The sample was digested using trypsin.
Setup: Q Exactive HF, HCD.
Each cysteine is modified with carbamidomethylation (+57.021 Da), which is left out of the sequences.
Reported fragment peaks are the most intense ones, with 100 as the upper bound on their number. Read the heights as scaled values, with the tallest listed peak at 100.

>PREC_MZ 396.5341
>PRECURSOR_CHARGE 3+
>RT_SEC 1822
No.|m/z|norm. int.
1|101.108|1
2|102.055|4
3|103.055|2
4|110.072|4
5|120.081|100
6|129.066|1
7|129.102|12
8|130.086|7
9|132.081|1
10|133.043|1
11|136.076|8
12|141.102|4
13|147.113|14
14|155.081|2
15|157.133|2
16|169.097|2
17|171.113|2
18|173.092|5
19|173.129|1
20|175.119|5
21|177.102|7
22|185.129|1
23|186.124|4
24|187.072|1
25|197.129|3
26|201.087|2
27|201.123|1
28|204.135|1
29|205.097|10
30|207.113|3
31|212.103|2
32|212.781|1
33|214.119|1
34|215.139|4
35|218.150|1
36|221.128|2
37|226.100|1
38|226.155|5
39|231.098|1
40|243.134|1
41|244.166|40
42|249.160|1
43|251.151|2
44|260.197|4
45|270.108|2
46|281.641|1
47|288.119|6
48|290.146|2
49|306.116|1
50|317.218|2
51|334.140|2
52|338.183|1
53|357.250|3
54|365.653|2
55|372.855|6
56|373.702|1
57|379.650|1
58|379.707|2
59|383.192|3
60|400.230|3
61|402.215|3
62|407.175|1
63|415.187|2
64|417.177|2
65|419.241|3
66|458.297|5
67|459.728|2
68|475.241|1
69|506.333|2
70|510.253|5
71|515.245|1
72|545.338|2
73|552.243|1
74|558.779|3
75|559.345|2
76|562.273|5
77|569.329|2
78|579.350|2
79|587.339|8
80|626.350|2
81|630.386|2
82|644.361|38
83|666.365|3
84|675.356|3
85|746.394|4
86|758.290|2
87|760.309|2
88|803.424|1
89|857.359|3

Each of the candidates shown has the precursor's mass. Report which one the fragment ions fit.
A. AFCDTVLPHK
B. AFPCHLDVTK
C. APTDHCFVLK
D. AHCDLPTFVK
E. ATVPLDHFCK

APTDHCFVLK, listed as C.

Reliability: high, 99%
Fragment ions: imm K (101.11), imm H (110.07), imm F (120.08), y(1)-H2O (129.10), y(1)-NH3 (130.09), imm C(cam) (133.04), a(2) (141.10), y(1) (147.11), b(2) (169.10), y(2) (260.20), y(9)^3+ (372.86), y(6)^2+ (402.22), internal CFV (407.18), y(7)^2+ (459.73), y(4) (506.33), y(8)^2+ (510.25), y(9)^2+ (558.78), y(5) (666.37), internal PTDHCF (758.29), y(6) (803.42)
Probably mixed in: FGETLPK (2+), giving b(2) (205.10), y(2) (244.17), b(3) (334.14), y(3) (357.25), y(4) (458.30), y(5) (587.34), y(6) (644.36)